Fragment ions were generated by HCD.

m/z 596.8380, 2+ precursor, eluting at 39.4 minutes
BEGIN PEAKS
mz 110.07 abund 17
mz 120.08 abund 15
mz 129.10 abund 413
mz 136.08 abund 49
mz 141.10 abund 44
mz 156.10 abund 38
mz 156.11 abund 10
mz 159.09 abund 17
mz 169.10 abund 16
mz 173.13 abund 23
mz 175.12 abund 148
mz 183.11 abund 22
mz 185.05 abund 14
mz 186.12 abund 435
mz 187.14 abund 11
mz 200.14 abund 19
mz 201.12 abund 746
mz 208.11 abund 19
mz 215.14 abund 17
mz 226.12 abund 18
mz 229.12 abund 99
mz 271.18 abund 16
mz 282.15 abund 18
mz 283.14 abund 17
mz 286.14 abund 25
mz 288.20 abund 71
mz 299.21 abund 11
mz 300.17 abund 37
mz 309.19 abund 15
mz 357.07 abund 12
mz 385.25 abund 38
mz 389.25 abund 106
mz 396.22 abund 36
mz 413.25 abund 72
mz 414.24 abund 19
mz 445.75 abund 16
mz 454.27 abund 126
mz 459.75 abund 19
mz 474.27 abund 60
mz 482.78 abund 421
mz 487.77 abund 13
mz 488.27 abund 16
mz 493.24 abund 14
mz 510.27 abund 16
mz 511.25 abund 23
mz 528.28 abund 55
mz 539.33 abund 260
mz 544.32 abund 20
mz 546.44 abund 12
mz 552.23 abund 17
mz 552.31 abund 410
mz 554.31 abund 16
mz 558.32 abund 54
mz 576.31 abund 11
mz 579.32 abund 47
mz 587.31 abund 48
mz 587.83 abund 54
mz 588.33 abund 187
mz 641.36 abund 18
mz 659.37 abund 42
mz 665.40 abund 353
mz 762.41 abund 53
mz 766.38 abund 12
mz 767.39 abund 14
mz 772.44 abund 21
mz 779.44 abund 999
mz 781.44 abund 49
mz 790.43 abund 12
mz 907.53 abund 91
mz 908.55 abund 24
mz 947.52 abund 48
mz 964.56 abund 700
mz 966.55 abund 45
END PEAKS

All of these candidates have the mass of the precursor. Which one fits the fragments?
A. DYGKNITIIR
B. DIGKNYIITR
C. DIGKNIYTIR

Selected: C, DIGKNIYTIR. Matches among the b and y ions: 3 for A, 13 for B and 16 for C.

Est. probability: 99%
Labelled peaks: 136.08 = Y immonium | 175.12 = y1 | 186.12 = internal GK | 187.14 = internal TI-28 | 201.12 = a2 | 215.14 = internal TI | 229.12 = b2 | 271.18 = y2-17 | 286.14 = b3 | 288.20 = y2 | 299.21 = internal IGK | 300.17 = internal GKN | 389.25 = y3 | 396.22 = b4-18 | 414.24 = b4 | 454.27 = y7^2 | 474.27 = y8-17^2 | 482.78 = y8^2 | 510.27 = b5-18 | 511.25 = b5-17 | 528.28 = b5 | 539.33 = y9^2 | 552.31 = y4 | 587.83 = prec-18^2 | 588.33 = prec-17^2 | 641.36 = b6 | 665.40 = y5 | 762.41 = y6-17 | 779.44 = y6 | 907.53 = y7 | 947.52 = y8-17 | 964.56 = y8